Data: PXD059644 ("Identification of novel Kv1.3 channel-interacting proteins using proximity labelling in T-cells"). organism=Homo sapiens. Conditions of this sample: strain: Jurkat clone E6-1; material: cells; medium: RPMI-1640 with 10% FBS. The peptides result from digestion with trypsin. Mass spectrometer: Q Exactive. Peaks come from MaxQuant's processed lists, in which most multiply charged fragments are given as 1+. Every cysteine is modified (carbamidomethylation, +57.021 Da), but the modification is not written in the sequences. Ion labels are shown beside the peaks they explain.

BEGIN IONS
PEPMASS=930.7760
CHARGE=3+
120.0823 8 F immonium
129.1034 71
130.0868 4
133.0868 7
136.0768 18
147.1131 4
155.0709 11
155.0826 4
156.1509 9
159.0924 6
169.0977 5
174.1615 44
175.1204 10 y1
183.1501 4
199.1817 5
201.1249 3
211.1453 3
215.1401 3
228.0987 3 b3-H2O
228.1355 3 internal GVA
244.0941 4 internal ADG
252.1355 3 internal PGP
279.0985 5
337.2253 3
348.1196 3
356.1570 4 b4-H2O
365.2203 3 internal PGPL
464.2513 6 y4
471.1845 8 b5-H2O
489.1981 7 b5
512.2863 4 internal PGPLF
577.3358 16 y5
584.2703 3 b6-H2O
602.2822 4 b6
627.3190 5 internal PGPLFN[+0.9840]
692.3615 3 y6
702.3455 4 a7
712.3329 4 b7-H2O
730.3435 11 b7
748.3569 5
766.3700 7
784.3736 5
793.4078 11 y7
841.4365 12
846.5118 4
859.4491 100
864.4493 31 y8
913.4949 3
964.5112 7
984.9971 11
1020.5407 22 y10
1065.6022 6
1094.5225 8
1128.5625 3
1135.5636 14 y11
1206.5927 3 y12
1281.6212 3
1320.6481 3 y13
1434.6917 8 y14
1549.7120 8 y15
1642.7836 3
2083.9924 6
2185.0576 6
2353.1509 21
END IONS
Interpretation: SGTQDIQPGPLFN[+0.9840]NNADGVATDITSTR
ID confidence: 0.90
Alternative assignments: SGTQDIQPGPLFNN[+0.9840]NADGVATDITSTR (prob. 0.05)
Modifications: deamidation on N13
Elemental formula: C116H184N34O46
Error: -1.5 ppm
Explained intensity: 33%
Protein's organism: Homo sapiens
Measured neutral mass: 2789.306 Da
Order taken from the database: S1-D5, P8-F12, G18-V19, T24-T26